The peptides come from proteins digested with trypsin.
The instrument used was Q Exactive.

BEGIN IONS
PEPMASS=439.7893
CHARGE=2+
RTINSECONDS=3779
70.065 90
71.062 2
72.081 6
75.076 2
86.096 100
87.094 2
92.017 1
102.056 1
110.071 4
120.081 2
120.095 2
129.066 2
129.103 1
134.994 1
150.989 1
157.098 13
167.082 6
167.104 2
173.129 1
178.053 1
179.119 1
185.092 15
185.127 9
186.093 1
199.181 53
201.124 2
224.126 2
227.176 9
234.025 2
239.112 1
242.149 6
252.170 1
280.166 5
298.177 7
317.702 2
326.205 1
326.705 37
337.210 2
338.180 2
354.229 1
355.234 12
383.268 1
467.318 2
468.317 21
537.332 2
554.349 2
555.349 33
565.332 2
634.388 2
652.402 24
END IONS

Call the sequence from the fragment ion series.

Precursor neutral mass is 877.564 Da (m/z 439.7893, charge state 2+).

y ions, from the C-terminus, starting at water plus a proton (19.018):
y1 185.127: +166.109 = R(+10.01)
y2 242.149: +57.022 = G
y3 355.234: +113.085 = L/I
y4 468.317: +113.083 = L/I
y5 555.349: +87.032 = S
y6 652.402: +97.053 = P
Gap from the last y ion to MH+: 226.17 = a mass that would fit L/I + L/I

From these steps alone: [226.17 Da]PSLLGR(+10.01). Leu and Ile weigh the same, so both are written L.

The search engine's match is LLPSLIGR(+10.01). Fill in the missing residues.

226.17 Da is LL, whose residues add up to 226.168.
Its calculated mass is 877.562 Da, and the precursor gives 877.564.

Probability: 99%
Assignments: 185.127 (y1), 242.149 (y2), 355.234 (y3), 468.317 (y4), 555.349 (y5), 652.402 (y6), 326.705 (y6^2), 227.176 (b2), 634.388 (y6-18), 317.702 (y6-18^2), 199.181 (a2), 157.098 (PS-28 internal), 167.082 (PS-18 internal), 173.129 (SL-28 internal), 185.092 (PS internal), 201.124 (SL internal), 280.166 (LPS-18 internal), 298.177 (LPS internal), 70.065 (imm P), 86.096 (imm L/I), 186.093 (PS internal M+1)